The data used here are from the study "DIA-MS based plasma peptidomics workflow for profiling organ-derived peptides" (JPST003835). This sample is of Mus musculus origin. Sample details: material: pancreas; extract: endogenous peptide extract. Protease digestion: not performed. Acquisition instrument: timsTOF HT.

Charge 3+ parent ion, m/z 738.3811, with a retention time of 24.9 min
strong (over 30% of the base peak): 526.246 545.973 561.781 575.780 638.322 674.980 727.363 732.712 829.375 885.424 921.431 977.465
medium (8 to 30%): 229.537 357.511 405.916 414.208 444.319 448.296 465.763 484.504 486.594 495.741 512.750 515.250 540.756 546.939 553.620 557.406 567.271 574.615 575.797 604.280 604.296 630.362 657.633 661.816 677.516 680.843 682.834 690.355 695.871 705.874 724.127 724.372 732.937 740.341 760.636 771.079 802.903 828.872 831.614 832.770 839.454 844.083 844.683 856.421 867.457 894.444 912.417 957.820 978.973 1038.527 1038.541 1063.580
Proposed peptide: HQRWNSQNVGNGYDIALIK
Certainty: 90%
Modifications: none
Bond coverage: 7 of 18
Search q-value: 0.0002
Stretches of unproven order: Q2-N8, N11-D14, A16-L17, I18-K19
Explained peaks: y4 (444.319), b8++ (526.246), y5 (557.406), b9-NH3++ (567.271), b9++ (575.780), b10++ (604.296), prec-NH3+++ (732.712), b14++ (828.872), b14++ isotope (829.375), b15++ (885.424), b16-NH3++ (912.417), b17++ (977.465), y18++ (1038.541), y10 (1063.580)